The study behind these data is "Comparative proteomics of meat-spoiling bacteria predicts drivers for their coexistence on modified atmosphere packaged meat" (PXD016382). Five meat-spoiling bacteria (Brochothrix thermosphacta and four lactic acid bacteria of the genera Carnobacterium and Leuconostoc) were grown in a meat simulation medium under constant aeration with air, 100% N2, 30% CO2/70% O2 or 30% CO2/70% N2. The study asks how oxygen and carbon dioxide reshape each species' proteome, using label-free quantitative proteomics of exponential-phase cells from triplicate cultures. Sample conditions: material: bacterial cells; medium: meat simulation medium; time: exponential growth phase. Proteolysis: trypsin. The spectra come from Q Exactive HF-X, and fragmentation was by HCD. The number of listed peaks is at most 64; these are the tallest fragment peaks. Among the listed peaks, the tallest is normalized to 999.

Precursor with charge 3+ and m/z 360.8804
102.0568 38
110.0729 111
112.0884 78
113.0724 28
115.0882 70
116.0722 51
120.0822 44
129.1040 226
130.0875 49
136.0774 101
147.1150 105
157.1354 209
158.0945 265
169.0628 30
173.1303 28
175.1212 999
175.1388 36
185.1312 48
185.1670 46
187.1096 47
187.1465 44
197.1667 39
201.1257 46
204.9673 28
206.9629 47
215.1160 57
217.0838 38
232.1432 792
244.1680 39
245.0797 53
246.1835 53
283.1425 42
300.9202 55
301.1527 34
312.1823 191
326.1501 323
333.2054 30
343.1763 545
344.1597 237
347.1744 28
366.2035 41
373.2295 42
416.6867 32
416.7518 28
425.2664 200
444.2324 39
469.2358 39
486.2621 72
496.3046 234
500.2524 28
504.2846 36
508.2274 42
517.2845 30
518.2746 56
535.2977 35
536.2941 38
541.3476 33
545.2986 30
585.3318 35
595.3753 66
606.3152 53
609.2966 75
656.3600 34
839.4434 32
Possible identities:
#1 KLN(+0.98)EVAIHR: 0.95
Mods: deamidation on N3
Calculated monoisotopic mass: 1079.6087 Da
Intensity explained: 35%
Bond coverage: 6 of 8
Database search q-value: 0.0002
Protein's organism: Leuconostoc gelidum
Measured neutral mass: 1079.619 Da
Annotated peaks: 102.0568 = Imm-E; 110.0729 = Imm-H; 112.0884 = Imm-R-NH3; 158.0945 = y1-NH3; 175.1212 = y1; 312.1823 = y2; 425.2664 = y3; 469.2358 = b4-NH3; 486.2621 = b4; 496.3046 = y4; 585.3318 = b5; 595.3753 = y5; 839.4434 = y7